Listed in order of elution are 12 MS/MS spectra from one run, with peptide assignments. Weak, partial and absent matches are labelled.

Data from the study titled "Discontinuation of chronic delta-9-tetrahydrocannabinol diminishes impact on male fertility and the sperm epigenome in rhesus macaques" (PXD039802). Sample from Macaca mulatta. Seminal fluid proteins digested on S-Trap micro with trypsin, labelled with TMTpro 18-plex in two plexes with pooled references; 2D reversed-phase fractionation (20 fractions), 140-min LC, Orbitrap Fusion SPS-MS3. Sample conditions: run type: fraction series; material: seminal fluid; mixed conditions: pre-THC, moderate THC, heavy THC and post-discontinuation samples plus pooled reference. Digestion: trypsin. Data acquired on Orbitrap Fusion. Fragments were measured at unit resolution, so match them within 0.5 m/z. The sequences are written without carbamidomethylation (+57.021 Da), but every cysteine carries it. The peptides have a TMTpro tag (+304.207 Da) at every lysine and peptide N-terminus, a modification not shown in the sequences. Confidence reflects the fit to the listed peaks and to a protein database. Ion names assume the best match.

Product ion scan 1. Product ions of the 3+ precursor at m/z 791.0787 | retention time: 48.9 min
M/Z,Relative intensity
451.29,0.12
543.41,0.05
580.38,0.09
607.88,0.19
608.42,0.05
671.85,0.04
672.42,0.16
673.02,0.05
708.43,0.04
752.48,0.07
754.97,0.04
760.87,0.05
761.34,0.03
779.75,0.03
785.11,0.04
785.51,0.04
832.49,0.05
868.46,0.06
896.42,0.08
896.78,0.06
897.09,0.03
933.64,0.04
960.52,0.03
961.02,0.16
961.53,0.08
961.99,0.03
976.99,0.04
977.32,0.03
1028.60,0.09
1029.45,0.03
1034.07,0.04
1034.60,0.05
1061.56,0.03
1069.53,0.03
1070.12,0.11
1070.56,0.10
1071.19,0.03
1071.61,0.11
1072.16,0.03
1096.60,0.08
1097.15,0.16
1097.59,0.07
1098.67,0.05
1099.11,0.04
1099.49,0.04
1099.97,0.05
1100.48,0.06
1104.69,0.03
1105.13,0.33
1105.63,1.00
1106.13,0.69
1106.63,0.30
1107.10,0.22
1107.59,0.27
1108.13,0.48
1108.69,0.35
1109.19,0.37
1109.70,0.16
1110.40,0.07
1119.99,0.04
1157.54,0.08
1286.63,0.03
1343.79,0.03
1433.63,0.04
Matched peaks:
m/z 451.29: y1
m/z 580.38: y2
m/z 708.43: y3
m/z 868.46: y4
m/z 1028.60: y5
m/z 1157.54: y6
m/z 1286.63: y7
m/z 1433.63: y8
m/z 933.64: y9++
m/z 976.99: y10++
m/z 543.41: b4++
m/z 607.88: b5++
m/z 1343.79: b6
m/z 672.42: b6++
m/z 752.48: b7++
m/z 832.49: b8++
m/z 896.42: b9++
m/z 961.02: b10++
m/z 1029.45: y5 isotope
Possible identities:
#1 NSKFEECCQEK: 0.90

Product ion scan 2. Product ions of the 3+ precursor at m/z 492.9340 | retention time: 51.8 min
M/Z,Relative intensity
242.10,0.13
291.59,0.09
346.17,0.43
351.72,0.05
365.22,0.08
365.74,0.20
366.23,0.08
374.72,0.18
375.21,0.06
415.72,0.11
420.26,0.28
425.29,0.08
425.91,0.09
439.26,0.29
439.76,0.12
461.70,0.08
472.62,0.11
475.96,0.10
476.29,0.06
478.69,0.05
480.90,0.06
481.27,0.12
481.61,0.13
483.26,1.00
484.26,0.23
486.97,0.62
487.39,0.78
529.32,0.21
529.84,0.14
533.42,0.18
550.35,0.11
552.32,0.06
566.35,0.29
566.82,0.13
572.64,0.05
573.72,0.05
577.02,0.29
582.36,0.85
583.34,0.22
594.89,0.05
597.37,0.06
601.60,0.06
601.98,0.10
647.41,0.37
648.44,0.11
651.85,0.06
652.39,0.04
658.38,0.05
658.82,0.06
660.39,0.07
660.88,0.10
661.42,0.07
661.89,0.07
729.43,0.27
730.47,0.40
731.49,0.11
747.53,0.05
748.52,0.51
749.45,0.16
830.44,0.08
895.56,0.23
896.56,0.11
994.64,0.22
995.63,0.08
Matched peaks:
m/z 346.17: y3
m/z 483.26: y4
m/z 582.36: y5
m/z 291.59: y5++
m/z 729.43: y6
m/z 365.22: y6++
m/z 830.44: y7
m/z 415.72: y7++
m/z 529.32: y9++
m/z 420.26: b1
m/z 533.42: b2
m/z 647.41: b3
m/z 748.52: b4
m/z 895.56: b5
m/z 994.64: b6
m/z 566.35: b7++
m/z 594.89: b8++
m/z 651.85: b9++
m/z 730.47: b4-H2O
m/z 439.26: b5-H2O++
m/z 486.97: p-H2O+++
m/z 484.26: y4 isotope
m/z 583.34: y5 isotope
m/z 648.44: b3 isotope
m/z 731.49: b4-H2O isotope
m/z 749.45: b4 isotope
m/z 896.56: b5 isotope
m/z 995.63: b6 isotope
Possible identities:
#1 DINTFVHGNR: 0.99

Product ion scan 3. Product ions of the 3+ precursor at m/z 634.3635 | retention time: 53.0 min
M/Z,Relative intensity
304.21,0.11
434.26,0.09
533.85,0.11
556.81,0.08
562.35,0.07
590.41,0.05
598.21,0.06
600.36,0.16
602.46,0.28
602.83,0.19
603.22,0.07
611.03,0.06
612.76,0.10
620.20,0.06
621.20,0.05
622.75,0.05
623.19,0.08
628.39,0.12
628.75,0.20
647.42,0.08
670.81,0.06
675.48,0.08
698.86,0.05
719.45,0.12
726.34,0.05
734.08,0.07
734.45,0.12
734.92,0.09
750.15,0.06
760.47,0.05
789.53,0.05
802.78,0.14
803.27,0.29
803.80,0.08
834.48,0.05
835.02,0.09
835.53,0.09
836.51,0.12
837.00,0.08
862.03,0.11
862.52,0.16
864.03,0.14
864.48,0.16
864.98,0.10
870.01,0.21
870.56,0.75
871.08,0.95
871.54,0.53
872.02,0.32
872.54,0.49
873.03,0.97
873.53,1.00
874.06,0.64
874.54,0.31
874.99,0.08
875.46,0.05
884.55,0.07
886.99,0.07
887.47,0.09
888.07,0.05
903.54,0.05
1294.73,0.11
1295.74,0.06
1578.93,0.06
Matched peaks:
m/z 304.21: y2++
m/z 835.53: y4
m/z 556.81: y6++
m/z 734.45: y9++
m/z 434.26: b1
m/z 562.35: b2
m/z 675.48: b3
m/z 789.53: b4
m/z 903.54: b5
m/z 533.85: b6++
m/z 1294.73: b8
m/z 864.48: b9++
m/z 590.41: y2-NH3
m/z 719.45: y3-NH3
m/z 647.42: a3
m/z 628.75: p-H2O+++
m/z 1295.74: b8 isotope
Possible identities:
#1 EQINNYVEKR: 0.90

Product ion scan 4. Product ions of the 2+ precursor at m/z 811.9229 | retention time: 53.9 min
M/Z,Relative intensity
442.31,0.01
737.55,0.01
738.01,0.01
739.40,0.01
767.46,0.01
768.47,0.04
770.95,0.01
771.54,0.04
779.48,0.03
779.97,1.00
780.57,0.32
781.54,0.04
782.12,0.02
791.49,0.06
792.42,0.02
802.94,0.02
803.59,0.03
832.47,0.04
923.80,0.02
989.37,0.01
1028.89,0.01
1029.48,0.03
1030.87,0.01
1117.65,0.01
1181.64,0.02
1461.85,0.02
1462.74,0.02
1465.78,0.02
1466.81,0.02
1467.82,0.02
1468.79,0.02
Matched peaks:
m/z 791.49: y7
m/z 832.47: b4
m/z 802.94: p-H2O++
m/z 792.42: y7 isotope
Possible identities:
#1 HQM[Oxidation]DLMATLSR: 0.60

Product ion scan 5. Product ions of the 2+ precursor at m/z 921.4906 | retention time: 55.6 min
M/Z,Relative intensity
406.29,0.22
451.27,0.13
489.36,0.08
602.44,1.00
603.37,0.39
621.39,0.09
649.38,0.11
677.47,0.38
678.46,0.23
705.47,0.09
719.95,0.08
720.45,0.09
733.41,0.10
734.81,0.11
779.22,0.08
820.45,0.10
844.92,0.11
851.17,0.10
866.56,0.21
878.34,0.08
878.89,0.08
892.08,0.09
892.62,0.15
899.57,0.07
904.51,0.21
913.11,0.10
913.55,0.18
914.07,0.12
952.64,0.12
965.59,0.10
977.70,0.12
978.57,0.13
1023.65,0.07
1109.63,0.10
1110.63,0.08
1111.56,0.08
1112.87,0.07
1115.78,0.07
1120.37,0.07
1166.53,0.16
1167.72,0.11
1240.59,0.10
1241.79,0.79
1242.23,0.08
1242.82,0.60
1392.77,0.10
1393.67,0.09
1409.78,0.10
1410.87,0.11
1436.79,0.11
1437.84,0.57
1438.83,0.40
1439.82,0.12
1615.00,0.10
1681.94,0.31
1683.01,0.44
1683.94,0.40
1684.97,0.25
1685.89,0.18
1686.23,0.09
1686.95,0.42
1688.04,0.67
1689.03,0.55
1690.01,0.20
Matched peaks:
m/z 451.27: y1
m/z 677.47: y3
m/z 1109.63: y7
m/z 1240.59: y8
m/z 1436.79: y10
m/z 406.29: b1
m/z 602.44: b3
m/z 733.41: b4
m/z 820.45: b5
m/z 705.47: a4
m/z 1023.65: a7
m/z 603.37: b3 isotope
m/z 1110.63: y7 isotope
Possible identities:
#1 TPVMSACNPEK: 0.90

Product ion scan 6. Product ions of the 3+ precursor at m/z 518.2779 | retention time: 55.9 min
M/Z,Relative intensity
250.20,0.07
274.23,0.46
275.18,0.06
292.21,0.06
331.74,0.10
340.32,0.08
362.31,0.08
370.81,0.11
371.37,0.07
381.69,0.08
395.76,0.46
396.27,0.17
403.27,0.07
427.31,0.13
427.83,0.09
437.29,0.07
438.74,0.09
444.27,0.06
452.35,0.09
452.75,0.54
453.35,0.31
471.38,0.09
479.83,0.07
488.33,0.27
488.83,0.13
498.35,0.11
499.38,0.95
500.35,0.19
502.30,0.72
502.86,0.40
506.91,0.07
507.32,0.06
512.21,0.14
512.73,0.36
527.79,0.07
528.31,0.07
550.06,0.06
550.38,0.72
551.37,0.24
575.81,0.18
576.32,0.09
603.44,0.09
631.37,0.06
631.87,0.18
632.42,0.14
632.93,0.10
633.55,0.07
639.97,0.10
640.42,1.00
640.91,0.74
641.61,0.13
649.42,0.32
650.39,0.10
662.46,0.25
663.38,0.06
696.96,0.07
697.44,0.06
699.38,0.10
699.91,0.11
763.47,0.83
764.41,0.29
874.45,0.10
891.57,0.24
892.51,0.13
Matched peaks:
m/z 274.23: y2
m/z 403.27: y3
m/z 550.38: y4
m/z 649.42: y5
m/z 763.47: y6
m/z 891.57: y7
m/z 527.79: y8++
m/z 362.31: b1
m/z 499.38: b2
m/z 250.20: b2++
m/z 662.46: b3
m/z 331.74: b3++
m/z 395.76: b4++
m/z 452.75: b5++
m/z 502.30: b6++
m/z 575.81: b7++
m/z 640.42: b8++
m/z 437.29: y7-H2O++
m/z 471.38: a2
m/z 512.73: p-H2O+++
m/z 500.35: b2 isotope
m/z 551.37: y4 isotope
m/z 650.39: y5 isotope
m/z 663.38: b3 isotope
m/z 764.41: y6 isotope
m/z 892.51: y7 isotope
Possible identities:
#1 GHYQNVFEVR: 0.99

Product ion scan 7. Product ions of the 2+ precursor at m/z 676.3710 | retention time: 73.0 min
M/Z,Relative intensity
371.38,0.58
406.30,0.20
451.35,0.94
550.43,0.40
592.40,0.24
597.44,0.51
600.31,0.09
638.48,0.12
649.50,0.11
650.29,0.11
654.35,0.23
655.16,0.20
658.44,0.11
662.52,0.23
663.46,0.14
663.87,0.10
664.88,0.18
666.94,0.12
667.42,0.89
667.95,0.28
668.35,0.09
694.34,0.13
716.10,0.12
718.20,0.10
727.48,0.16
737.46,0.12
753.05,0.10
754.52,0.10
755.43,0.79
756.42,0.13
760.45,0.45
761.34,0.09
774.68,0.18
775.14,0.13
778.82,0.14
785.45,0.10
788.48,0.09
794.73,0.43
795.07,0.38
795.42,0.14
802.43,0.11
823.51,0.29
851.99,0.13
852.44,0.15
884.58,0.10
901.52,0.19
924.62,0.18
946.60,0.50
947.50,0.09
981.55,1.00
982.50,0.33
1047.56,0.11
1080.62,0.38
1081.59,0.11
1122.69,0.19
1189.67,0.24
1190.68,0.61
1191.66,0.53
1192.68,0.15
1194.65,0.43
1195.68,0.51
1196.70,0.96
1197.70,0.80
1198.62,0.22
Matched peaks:
m/z 371.38: y3
m/z 597.44: y5
m/z 760.45: y6
m/z 946.60: y7
m/z 406.30: b1
m/z 592.40: b2
m/z 755.43: b3
m/z 852.44: b4
m/z 981.55: b5
m/z 1080.62: b6
m/z 737.46: b3-H2O
m/z 727.48: a3
m/z 667.42: p-H2O++
m/z 756.42: b3 isotope
m/z 761.34: y6 isotope
m/z 947.50: y7 isotope
m/z 982.50: b5 isotope
m/z 1081.59: b6 isotope
Possible identities:
#1 TWYPEVPR: 0.99

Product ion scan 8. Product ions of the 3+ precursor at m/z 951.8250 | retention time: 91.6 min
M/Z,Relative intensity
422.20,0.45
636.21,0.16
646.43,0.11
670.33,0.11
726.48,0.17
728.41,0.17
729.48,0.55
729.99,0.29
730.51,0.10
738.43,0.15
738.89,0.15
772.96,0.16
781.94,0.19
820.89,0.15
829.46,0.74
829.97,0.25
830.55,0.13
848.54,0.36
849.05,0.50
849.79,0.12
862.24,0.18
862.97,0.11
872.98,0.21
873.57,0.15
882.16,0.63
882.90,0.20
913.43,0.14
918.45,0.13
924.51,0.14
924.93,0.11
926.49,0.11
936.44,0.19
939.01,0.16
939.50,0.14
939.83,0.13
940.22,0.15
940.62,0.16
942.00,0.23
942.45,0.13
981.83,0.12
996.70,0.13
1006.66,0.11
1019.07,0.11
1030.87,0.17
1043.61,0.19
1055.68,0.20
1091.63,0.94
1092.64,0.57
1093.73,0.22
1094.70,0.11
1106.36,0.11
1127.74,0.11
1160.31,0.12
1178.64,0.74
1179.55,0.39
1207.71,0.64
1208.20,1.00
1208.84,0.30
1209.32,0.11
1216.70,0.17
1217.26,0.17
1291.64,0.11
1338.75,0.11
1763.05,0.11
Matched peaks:
m/z 422.20: y3
m/z 636.21: y5
m/z 1091.63: y10
m/z 1178.64: y11
m/z 1291.64: y12
m/z 924.51: y18++
m/z 1006.66: b6
m/z 781.94: b12++
m/z 1763.05: b14
m/z 882.16: b14++
m/z 1160.31: b20++
m/z 1216.70: b21++
m/z 772.96: b12-H2O++
m/z 829.46: b13-H2O++
m/z 1207.71: b21-H2O++
m/z 646.43: b3 or y12++
m/z 1092.64: y10 isotope
m/z 1179.55: y11 isotope
Possible identities:
#1 EIVMTQSPATLSLSPGETATISCR: 0.85

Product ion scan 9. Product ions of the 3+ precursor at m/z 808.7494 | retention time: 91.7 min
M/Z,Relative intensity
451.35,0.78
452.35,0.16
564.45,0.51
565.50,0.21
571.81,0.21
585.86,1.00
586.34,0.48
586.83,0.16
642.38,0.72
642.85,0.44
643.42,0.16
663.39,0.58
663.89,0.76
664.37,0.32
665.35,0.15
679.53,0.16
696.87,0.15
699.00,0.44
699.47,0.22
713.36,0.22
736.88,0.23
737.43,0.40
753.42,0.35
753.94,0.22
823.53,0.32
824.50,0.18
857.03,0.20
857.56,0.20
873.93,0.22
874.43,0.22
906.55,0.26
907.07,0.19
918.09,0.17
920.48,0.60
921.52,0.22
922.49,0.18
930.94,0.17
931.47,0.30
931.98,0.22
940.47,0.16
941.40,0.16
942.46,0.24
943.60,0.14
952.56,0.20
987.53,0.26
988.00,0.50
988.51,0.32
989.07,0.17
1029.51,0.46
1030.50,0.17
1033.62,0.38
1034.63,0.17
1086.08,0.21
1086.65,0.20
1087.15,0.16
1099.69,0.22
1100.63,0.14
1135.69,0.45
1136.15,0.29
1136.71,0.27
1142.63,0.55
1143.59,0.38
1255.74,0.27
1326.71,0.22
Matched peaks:
m/z 451.35: y1
m/z 564.45: y2
m/z 679.53: y3
m/z 823.53: y5
m/z 952.56: y6
m/z 1099.69: y7
m/z 1326.71: y9
m/z 699.47: y10++
m/z 940.47: b5
m/z 663.39: b9++
m/z 736.88: b10++
m/z 930.94: b14++
m/z 987.53: b15++
m/z 452.35: y1 isotope
m/z 565.50: y2 isotope
m/z 824.50: y5 isotope
m/z 1100.63: y7 isotope
Possible identities:
#1 CAEFQSANLFEGSDLK: 0.90

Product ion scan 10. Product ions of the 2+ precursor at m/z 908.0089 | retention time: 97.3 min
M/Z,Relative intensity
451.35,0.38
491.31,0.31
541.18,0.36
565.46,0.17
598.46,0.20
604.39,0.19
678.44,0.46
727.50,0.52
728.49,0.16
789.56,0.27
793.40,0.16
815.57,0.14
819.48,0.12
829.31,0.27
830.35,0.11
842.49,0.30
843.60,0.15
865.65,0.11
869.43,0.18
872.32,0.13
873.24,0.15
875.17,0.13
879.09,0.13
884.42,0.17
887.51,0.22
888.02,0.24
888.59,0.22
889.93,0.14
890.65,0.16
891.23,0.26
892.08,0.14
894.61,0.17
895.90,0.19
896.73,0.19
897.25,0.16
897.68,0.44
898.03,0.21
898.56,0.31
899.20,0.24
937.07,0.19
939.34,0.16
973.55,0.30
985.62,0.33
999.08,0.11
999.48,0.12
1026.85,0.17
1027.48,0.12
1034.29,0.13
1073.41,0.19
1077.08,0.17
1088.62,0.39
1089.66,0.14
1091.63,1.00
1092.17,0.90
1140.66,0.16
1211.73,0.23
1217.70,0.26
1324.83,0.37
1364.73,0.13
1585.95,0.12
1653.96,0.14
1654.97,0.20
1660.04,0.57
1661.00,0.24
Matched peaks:
m/z 451.35: y1
m/z 598.46: y2
m/z 727.50: y3
m/z 842.49: y4
m/z 1140.66: y7
m/z 1211.73: y8
m/z 1324.83: y9
m/z 491.31: b2
m/z 604.39: b3
m/z 789.56: b5
m/z 973.55: b7
m/z 1088.62: b8
m/z 1217.70: b9
m/z 1364.73: b10
m/z 899.20: p-H2O++
m/z 728.49: y3 isotope
m/z 843.60: y4 isotope
m/z 1089.66: b8 isotope
Possible identities:
#1 ADIANLADEFK: 0.99

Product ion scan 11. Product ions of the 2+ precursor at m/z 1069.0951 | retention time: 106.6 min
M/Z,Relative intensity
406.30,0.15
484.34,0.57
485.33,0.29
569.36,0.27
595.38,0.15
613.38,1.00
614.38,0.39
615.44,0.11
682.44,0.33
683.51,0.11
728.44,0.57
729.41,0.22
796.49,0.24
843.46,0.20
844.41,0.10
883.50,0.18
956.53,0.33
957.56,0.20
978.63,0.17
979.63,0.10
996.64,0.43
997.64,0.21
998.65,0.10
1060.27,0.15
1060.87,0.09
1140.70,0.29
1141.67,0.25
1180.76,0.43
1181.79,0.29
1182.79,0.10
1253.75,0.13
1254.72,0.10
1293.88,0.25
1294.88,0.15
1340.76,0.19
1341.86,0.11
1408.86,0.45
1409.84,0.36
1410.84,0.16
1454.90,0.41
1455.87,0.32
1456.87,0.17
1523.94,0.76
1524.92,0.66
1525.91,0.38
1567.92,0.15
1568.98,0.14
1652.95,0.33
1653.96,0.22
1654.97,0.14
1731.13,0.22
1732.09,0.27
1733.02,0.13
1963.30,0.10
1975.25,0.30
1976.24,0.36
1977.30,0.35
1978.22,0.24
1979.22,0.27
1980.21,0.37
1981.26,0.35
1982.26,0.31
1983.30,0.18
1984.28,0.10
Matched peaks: no ion series assigned
Possible identities: none found

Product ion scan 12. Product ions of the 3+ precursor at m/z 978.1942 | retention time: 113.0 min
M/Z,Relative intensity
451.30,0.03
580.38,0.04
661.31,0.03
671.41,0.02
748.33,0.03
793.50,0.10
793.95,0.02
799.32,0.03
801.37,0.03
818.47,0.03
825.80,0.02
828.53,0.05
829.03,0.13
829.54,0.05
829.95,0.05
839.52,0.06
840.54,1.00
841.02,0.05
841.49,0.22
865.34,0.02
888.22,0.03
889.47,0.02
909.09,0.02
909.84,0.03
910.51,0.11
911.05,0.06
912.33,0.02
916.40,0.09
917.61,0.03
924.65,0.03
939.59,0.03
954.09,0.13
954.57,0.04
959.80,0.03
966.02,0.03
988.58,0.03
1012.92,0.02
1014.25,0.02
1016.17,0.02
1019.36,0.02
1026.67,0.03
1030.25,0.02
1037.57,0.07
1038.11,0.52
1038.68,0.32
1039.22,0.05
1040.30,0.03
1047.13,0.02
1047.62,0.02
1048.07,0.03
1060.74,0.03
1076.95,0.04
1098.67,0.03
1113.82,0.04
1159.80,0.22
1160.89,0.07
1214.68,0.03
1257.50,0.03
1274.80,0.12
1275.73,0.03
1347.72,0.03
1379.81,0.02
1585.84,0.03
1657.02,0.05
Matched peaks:
m/z 840.54: y4
m/z 939.59: y5
m/z 1026.67: y6
m/z 1113.82: y7
m/z 1347.72: y9
m/z 1060.74: b7
m/z 1159.80: b8
m/z 1274.80: b9
m/z 1585.84: b12
m/z 793.50: b12++
m/z 1657.02: b13
m/z 829.03: b13++
m/z 910.51: b14++
m/z 954.09: b15++
m/z 1047.13: b17++
m/z 988.58: b16-H2O++
m/z 1038.11: b17-H2O++
m/z 1160.89: b8 isotope
m/z 1275.73: b9 isotope
Possible identities:
#1 LVVDLTDVDPDVAYSSVPYEK: 0.99